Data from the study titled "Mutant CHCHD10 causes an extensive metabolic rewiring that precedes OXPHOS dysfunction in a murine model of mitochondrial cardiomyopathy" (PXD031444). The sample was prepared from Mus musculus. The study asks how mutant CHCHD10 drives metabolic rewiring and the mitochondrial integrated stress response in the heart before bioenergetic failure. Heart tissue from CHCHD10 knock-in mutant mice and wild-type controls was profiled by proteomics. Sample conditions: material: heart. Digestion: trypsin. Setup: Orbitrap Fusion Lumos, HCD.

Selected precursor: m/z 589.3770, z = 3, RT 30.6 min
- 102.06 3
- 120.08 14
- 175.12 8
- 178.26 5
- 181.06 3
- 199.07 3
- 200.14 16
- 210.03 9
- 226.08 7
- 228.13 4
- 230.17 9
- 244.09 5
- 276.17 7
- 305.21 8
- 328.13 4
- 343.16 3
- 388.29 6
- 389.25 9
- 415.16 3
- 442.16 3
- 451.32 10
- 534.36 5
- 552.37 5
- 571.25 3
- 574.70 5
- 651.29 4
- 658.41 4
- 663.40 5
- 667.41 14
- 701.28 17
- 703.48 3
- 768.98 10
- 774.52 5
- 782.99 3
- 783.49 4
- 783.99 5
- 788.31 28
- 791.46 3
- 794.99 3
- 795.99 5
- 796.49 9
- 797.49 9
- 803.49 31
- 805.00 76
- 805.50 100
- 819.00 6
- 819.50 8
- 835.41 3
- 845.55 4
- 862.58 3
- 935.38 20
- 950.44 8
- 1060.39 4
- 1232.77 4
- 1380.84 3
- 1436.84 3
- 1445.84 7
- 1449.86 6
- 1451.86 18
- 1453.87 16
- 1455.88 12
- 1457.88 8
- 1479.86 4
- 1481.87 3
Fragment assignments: y1 +K[+304.2071] (451.32), y5 (862.58), y7^2 +QL (552.37), y8 +E (1232.77), b2 +TK[+304.2071] (534.36), b3 +E (663.40), b4 +Q (791.46), b9^2 (658.41), y3-NH3 (703.48), y4-NH3 (774.52), y5-NH3 (845.55), Imm-E (102.06), tag ion (305.21)
Suggested sequence: TK[+304.2071]EQLAALRK[+304.2071]
Probability correct: 75%
Next best: something else, 25%
Measured neutral mass: 1765.109 Da